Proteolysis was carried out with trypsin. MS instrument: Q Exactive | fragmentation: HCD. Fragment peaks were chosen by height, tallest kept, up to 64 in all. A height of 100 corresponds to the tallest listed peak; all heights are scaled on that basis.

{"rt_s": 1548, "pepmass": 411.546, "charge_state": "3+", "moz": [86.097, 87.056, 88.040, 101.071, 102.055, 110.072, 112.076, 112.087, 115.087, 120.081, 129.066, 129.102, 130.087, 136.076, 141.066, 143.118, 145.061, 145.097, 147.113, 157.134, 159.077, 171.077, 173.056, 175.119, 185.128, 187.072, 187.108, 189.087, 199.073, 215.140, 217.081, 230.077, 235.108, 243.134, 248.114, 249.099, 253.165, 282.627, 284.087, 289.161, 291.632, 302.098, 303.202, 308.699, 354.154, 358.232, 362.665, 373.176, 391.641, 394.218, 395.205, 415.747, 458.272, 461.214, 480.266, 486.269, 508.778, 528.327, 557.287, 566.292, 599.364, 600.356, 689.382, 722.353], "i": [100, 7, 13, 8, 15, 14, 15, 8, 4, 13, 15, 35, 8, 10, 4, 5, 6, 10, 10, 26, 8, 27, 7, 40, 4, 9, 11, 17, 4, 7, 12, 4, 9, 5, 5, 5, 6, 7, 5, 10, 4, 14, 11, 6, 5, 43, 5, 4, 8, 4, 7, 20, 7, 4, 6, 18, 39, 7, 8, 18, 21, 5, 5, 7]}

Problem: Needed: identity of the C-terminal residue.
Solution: Arginine (R)

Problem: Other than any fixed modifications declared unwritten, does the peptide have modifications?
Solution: No, nothing to report.

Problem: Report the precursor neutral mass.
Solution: The value is 1231.616 Da, the product of (m/z − 1.00728) and 3.

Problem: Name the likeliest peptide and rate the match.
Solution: TDGEDVATLRR
Match confidence: 99%
Competing matches: nothing close

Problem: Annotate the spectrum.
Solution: 86.10 Imm-L/I; 88.04 Imm-D; 102.06 Imm-E; 112.09 Imm-R-NH3; 145.06 int DG-CO; 159.08 int GE-CO; 173.06 int DG; 175.12 y1; 187.07 int GE; 189.09 a2; 199.07 b2-H2O; 215.14 int TL; 217.08 b2; 284.09 int DGE-H2O; 302.10 int DGE; 308.70 y5^2; 358.23 y6^2; 415.75 y7^2; 480.27 y8^2; 508.78 y9^2; 528.33 y4-NH3; 557.29 y10-H2O^2; 566.29 y10^2; 599.36 y5-NH3

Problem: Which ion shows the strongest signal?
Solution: What appears at m/z 86.097 is Imm-L/I, namely the immonium ion of leucine or isoleucine.